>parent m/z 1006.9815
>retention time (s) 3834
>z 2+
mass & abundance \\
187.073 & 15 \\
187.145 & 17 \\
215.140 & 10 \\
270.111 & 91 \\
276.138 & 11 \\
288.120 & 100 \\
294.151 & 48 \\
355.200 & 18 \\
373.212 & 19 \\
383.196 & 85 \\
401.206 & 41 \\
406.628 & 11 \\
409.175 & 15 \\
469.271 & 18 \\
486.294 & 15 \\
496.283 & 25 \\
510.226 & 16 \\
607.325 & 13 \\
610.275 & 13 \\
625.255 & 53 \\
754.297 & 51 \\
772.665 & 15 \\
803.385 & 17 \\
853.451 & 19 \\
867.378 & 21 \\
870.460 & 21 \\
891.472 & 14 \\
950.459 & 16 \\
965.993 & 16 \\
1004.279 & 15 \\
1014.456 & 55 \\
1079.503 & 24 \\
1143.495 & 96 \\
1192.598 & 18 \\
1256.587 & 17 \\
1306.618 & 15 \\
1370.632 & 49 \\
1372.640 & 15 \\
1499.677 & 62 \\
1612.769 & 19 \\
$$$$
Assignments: 187.073 -> b2, 187.145 -> int(TI-28), 215.140 -> int(TI), 270.111 -> b3-18, 276.138 -> y2-18, 288.120 -> b3, 294.151 -> y2, 373.212 -> a4, 383.196 -> b4-18, 401.206 -> b4, 409.175 -> y3, 496.283 -> b5-18, 510.226 -> y4, 625.255 -> y5, 754.297 -> y6, 803.385 -> y7-64, 853.451 -> b8-17, 867.378 -> y7, 870.460 -> b8, 950.459 -> y8-64, 1014.456 -> y8, 1079.503 -> y9-64, 1143.495 -> y9, 1256.587 -> y10, 1306.618 -> y11-64, 1370.632 -> y11, 1499.677 -> y12, 1612.769 -> y13
Sequences that fit:
1) GETILENIEFLEDTDM(+15.99)K | 0.99
Elemental formula: C86H137N19O34S | Calculated monoisotopic mass: 2011.9296 Da | Protein: Vascular cell adhesion protein 1 (VCAM1, P19320) | Organism: Homo sapiens | Observed mass: 2011.948 Da | Residues the ladder does not order: G1-E2, M16-K17

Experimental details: The biological material was derived from Homo sapiens. Cleavage enzyme: trypsin. Fragmentation = HCD.